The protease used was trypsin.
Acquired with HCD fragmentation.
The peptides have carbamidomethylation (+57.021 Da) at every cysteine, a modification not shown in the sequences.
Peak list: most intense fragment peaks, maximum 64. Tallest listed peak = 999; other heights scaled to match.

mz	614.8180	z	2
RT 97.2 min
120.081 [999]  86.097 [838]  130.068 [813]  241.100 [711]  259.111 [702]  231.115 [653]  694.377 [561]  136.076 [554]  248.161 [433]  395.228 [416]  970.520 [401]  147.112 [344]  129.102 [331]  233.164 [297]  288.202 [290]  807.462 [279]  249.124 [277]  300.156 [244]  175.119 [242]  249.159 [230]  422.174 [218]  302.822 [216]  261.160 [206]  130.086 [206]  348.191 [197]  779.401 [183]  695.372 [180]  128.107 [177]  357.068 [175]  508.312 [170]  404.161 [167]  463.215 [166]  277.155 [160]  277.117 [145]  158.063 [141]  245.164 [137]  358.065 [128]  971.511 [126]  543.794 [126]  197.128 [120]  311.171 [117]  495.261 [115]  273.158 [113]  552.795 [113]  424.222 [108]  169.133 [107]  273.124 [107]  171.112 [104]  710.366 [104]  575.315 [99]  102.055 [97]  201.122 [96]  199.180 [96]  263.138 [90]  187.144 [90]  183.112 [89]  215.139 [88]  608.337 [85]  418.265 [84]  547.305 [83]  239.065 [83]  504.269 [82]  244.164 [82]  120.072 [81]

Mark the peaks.
| m/z | ion |
|---|---|
| 147.112 | y1 |
| 248.161 | y2 |
| 395.228 | y3 |
| 508.312 | y4 |
| 694.377 | y6 |
| 807.462 | y7 |
| 970.520 | y8 |
| 158.063 | b1 |
| 259.111 | b2 |
| 422.174 | b3 |
| 129.102 | y1-H2O |
| 130.086 | y1-NH3 |
| 241.100 | b2-H2O |
| 404.161 | b3-H2O |
| 130.068 | a1 |
| 231.115 | a2 |
| 171.112 | int(IG) |
| 233.164 | int(IF-CO) |
| 249.124 | int(FT) |
| 249.159 | int(YI-CO) |
| 261.160 | int(IF) |
| 277.155 | int(YI) |
| 300.156 | int(IGE) |
| 463.215 | int(YIGE) |
| 86.097 | immonium L/I |
| 102.055 | immonium E |
| 120.081 | immonium F |
| 136.076 | immonium Y |

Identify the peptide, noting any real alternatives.
[+26.0157]-MTYIGEIFTK
Conf.: probable

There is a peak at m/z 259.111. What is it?
Ion b2 is the peak at m/z 259.111: the first 2 residues (MT), charge 1+.

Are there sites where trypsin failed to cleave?
No missed cleavages.

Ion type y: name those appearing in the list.
y1, y2, y3, y4, y6, y7 and y8.